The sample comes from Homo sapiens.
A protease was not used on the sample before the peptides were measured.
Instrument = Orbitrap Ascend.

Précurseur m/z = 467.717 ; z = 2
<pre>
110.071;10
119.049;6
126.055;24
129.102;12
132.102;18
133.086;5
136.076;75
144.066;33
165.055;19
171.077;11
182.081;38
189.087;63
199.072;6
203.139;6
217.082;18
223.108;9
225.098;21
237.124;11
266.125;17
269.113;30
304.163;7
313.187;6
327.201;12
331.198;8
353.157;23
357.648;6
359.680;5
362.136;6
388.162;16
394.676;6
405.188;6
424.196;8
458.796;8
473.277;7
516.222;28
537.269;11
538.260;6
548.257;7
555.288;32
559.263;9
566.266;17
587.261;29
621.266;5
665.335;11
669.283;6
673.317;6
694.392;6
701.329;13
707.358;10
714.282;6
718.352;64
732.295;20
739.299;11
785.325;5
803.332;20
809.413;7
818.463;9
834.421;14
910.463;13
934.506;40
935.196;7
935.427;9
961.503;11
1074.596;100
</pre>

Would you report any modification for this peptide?
The answer is no.

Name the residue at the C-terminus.
It is leucine or isoleucine (L/I).

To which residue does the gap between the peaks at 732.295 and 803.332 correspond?
The peaks are 71.037 apart, matching alanine (A) with residue mass 71.037.

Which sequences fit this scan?
DTYSHQAL
P(correct): 99%

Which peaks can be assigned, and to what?
mz,ion
132.10,y1
203.14,y2
331.20,y3
555.29,y5
718.35,y6
359.68,y6²⁺
217.08,b2
732.30,b6
803.33,b7
313.19,y3-H2O
538.26,y5-NH3
701.33,y6-NH3
199.07,b2-H2O
362.14,b3-H2O
714.28,b6-H2O
357.65,b6-H2O²⁺
785.33,b7-H2O
189.09,a2
353.16,internal SHQ
388.16,internal YSH
424.20,internal SHQA
516.22,internal YSHQ
110.07,H immonium
136.08,Y immonium

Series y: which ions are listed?
y1, y2, y3, y5 and y6.